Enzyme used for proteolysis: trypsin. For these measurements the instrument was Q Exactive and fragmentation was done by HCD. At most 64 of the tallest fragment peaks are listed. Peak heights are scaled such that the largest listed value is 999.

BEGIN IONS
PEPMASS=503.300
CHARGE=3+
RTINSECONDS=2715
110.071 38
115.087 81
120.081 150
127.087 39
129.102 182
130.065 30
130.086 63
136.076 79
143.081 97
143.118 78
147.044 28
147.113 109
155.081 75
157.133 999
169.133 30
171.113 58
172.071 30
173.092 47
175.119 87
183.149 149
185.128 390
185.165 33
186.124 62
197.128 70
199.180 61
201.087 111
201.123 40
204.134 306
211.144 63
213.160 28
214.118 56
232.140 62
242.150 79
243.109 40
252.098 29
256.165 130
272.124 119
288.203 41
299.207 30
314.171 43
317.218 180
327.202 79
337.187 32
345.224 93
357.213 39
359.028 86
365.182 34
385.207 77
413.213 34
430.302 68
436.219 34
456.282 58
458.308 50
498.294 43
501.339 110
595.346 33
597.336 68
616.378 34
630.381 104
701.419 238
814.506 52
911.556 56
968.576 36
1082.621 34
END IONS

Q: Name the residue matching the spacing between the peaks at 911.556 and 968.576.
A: They sit 57.020 apart, and that matches glycine (G) (residue mass 57.021).

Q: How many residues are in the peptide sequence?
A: It has 16 residues.

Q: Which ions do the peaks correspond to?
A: y1 = 147.113 | y2 = 204.134 | y3 = 317.218 | y4 = 430.302 | y5 = 501.339 | y6 = 630.381 | y7 = 701.419 | y8 = 814.506 | y9 = 911.556 | y9²⁺ = 456.282 | y10 = 968.576 | y11 = 1082.621 | b2 = 185.128 | b3 = 256.165 | b4 = 327.202 | b7 = 597.336 | y1-H2O = 129.102 | y1-NH3 = 130.086 | y2-H2O = 186.124 | y3-H2O = 299.207 | a2 = 157.133 | internal-AA-CO = 115.087 | internal-GP-CO = 127.087 | internal-AA = 143.081 | internal-AV-CO = 143.118 | internal-GP = 155.081 | internal-AV = 171.113 | internal-NG = 172.071 | internal-AE-CO = 173.092 | internal-PI-CO = 183.149 | internal-AE = 201.087 | internal-PI = 211.144 | internal-VN = 214.118 | internal-AAV = 242.150 | internal-AEA = 272.124 | internal-IAE = 314.171 | internal-IAEA = 385.207 | internal-PIAEAL = 595.346

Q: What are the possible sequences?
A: AIAAVNGPIAEALIGK (firm, 99%)

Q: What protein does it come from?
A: Enolase (eno, B6EKL8), residues 67 to 82.

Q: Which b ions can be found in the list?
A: b2, b3, b4 and b7.